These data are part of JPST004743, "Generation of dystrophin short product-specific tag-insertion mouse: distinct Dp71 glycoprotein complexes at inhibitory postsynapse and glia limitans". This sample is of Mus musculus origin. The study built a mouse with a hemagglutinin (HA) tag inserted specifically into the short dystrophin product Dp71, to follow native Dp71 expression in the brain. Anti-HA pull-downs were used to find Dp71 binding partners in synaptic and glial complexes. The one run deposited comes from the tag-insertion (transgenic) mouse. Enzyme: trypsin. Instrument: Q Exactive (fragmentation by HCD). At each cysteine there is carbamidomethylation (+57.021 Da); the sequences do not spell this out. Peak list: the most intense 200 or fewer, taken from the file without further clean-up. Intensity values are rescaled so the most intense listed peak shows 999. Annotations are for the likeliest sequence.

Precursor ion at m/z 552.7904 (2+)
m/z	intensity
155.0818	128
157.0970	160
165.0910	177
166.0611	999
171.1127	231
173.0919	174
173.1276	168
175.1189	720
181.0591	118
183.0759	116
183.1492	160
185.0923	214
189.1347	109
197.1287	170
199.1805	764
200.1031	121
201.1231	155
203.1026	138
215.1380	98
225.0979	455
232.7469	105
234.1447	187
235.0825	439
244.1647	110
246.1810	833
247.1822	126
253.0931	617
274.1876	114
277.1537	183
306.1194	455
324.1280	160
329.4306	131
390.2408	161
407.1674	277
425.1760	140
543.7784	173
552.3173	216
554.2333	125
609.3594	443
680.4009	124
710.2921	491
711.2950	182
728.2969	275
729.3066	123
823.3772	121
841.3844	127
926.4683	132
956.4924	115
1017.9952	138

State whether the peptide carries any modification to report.
Yes. On the peptide: formylation on the N-terminus.

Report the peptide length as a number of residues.
The peptide has 10 residues.

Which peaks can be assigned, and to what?
internal AT-H2O 155.0818; b1 166.0611; internal AT 173.0919; internal SI-CO 173.1276; internal SI 201.1231; a2 225.0979; b2-H2O 235.0825; y2 246.1810; y2 13C 247.1822; b2 253.0931; b3-H2O 306.1194; b3 324.1280; b4-H2O 407.1674; b4 425.1760; prec-H2O^2+ 543.7784; y6 680.4009; b7-H2O 728.2969; b7-H2O 13C 729.3066; b8-H2O 841.3844

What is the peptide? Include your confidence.
(+27.99)-HSATFSSIVK
Probability correct: 85%

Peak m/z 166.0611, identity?
The signal at m/z 166.0611 is annotated b1: the first residue (H), charge 1+.

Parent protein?
Microtubule-associated protein 1S (Map1s, Q8C052), residues 67 to 76.

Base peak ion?
The ion b1 gives the peak at m/z 166.0611; it corresponds to the first residue (H), charge 1+.